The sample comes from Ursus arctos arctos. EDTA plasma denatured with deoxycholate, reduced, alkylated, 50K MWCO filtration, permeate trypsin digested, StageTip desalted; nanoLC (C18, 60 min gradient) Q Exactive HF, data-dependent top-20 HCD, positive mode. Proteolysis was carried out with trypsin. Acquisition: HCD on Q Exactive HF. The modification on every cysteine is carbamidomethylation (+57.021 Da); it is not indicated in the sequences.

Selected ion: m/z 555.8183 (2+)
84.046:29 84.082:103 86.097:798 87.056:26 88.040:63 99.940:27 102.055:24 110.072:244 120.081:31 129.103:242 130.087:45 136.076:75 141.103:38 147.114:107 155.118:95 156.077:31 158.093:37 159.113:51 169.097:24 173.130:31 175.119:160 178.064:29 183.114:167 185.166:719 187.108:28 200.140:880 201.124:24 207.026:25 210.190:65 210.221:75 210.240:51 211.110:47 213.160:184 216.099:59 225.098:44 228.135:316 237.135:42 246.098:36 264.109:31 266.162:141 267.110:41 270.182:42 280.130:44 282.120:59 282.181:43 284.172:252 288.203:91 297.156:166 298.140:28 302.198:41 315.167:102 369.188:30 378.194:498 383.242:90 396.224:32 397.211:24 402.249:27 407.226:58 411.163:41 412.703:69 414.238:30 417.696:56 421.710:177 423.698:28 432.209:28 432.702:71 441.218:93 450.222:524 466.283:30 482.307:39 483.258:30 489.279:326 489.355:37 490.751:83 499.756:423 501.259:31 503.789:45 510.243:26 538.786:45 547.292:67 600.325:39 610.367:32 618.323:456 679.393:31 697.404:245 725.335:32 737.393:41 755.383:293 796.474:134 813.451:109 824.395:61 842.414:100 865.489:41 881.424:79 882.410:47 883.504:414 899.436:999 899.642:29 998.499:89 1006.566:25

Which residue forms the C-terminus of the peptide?
Lysine, written K.

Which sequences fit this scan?
NLSVSQVVHK
ID confidence: 99%

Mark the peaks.
a(2) at 200.14, immonium L/I at 86.10, y(8) at 883.50, b(2) at 228.14, y(2) at 284.17, y(6) at 697.40, immonium H at 110.07, y(1)-H2O at 129.10, b(3)-H2O at 297.16, y(2)-H2O at 266.16, y(7) at 796.47, y(1) at 147.11, immonium K-NH3 at 84.08, b(3) at 315.17, y(3) at 383.24, b(2)-NH3 at 211.11, y(1)-NH3 at 130.09, y(8)-H2O at 865.49, y(4) at 482.31, b(4)-H2O at 396.22, y(5) at 610.37, y(6)-H2O at 679.39, b(5)-H2O at 483.26, b(4) at 414.24, immonium Q-NH3 at 84.05, b(3)-NH3 at 298.14, a(1) at 87.06, b(4)-NH3 at 397.21

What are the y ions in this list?
y1, y2, y3, y4, y5, y6, y7 and y8.

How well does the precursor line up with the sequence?
The error is +2.5 ppm relative to the theoretical m/z of 555.8169.

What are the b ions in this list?
b2, b3 and b4.

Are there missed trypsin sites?
Zero missed sites.